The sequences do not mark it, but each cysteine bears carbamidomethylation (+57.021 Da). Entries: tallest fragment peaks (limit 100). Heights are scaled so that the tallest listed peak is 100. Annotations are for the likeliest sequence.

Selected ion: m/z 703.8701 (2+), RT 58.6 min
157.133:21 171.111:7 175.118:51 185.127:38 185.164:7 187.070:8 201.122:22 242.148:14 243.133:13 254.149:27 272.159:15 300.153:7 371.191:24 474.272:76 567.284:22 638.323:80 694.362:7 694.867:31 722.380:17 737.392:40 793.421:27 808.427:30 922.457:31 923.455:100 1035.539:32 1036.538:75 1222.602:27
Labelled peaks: 923.455 [y9], 638.323 [y6], 1036.538 [y10], 175.118 [y1], 737.392 [y7], 185.127 [b2], 808.427 [y8], 1222.602 [y12], 371.191 [b4], 567.284 [y5], 157.133 [a2], 242.148 [b3], 243.133 [internal EL], 187.070 [internal GE], 300.153 [internal GEL], 171.111 [internal AV]
What it could be:
  LAGELDAVASSFAR | high
Modifications: none; Chemical formula: C61H99N17O21; Calculated monoisotopic mass: 1405.7201 Da; Precursor mass error: +3.9 ppm; Intensity explained: 66%; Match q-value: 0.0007; Order not shown by the fragments: L1-A2, S10-A13

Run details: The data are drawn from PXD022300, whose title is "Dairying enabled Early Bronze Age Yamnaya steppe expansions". Ancient dental calculus from individuals of the western Eurasian steppe, from the Eneolithic to the Late Bronze Age, was analysed by shotgun palaeoproteomics. The aim was to detect dietary milk proteins and their animal source, and to test whether dairying began at the start of the Early Bronze Age. Each run is one individual's calculus extract. Sample conditions: organism: Homo sapiens; material: dental calculus (ancient). Proteolytic enzyme: trypsin. The measurements were made on Q Exactive HF.